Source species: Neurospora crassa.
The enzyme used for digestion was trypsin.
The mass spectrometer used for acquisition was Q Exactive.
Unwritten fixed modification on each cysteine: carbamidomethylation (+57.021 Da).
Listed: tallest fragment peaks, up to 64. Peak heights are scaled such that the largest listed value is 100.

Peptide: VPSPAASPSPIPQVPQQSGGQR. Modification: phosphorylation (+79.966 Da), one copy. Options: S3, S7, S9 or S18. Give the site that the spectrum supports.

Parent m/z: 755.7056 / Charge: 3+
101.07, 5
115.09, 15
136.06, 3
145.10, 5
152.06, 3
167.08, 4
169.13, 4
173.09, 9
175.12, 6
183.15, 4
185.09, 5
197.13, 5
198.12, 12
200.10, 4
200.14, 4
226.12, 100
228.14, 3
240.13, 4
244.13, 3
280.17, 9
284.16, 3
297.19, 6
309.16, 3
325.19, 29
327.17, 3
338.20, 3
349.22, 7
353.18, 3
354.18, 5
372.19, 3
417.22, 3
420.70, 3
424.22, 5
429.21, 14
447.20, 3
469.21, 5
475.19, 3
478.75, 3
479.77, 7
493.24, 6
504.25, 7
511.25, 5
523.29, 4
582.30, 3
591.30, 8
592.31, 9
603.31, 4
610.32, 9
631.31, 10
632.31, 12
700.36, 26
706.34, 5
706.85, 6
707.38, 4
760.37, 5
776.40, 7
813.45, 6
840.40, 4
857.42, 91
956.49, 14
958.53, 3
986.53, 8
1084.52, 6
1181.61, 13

For b(7) at 610.32 and b(8) at 707.38, S9 gives a match and placement on S7 gives none. S9 fits b(6) at 523.29, b(7) at 610.32 and b(8) at 707.38; the alternative, S3, fails to. The ions y(8) 2+ at 429.21, y(8) at 857.42 and y(9) at 956.49 fit S9 and not S18. The modification resides on S9; written in full, VPSPAASPS[+79.9663]PIPQVPQQSGGQR.

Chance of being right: 95%
Annotated peaks: 101.07 -> imm(Q); 167.08 -> int PS-H2O; 169.13 -> a(2); 175.12 -> y(1); 185.09 -> int PS; 197.13 -> b(2); 198.12 -> int PQ-CO; 200.14 -> int QV-CO; 226.12 -> int PQ; 228.14 -> int QV; 240.13 -> int PAA; 284.16 -> b(3); 325.19 -> int PQV; 327.17 -> int SPAA; 353.18 -> int PSPA; 354.18 -> int PQQ; 417.22 -> y(4); 420.70 -> y(8)-NH3 2+; 424.22 -> int PSPAA; 429.21 -> y(8) 2+; 478.75 -> y(9) 2+; 504.25 -> y(5); 511.25 -> int PSPAAS; 523.29 -> b(6); 582.30 -> y(11)-H2O 2+; 591.30 -> y(11) 2+; 592.31 -> b(7)-H2O; 610.32 -> b(7); 632.31 -> y(6); 707.38 -> b(8); 760.37 -> y(7); 776.40 -> b(9)-H3PO4; 840.40 -> y(8)-NH3; 857.42 -> y(8); 956.49 -> y(9); 986.53 -> b(11)-H3PO4; 1084.52 -> b(11); 1181.61 -> y(11)